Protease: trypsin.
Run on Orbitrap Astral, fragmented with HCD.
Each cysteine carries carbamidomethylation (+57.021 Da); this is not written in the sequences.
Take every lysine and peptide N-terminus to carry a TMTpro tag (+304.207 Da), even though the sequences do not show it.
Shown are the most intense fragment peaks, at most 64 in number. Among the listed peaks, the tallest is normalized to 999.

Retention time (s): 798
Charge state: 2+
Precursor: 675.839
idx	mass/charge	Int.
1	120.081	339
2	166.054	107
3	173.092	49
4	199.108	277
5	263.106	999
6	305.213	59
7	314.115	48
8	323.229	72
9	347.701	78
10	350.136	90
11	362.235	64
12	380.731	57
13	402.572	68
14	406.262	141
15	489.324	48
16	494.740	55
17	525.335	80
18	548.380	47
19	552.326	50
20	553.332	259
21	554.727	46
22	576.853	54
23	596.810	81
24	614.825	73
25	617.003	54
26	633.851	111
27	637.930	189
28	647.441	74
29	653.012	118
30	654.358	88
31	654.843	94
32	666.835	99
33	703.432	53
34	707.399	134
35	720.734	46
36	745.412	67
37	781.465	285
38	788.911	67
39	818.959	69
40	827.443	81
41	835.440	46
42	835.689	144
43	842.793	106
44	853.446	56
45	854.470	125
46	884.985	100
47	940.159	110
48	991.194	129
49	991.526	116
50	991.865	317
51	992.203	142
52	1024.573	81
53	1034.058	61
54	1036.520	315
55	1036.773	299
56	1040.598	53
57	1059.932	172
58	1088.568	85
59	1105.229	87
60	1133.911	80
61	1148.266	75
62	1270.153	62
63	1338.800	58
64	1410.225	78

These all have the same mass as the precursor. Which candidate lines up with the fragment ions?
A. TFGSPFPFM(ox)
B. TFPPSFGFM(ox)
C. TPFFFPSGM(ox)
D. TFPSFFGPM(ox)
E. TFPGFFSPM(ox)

Answer: E (TFPGFFSPM(ox)).

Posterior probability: 98%
Assigned peaks:
m/z 120.081: immonium F
m/z 166.054: y1
m/z 199.108: y2-CH4SO
m/z 263.106: y2
m/z 305.213: tag ion
m/z 350.136: y3
m/z 406.262: b1
m/z 525.335: a2
m/z 553.332: b2
m/z 666.835: p-H2O(2+)
m/z 707.399: b4
m/z 854.470: b5
m/z 1088.568: b7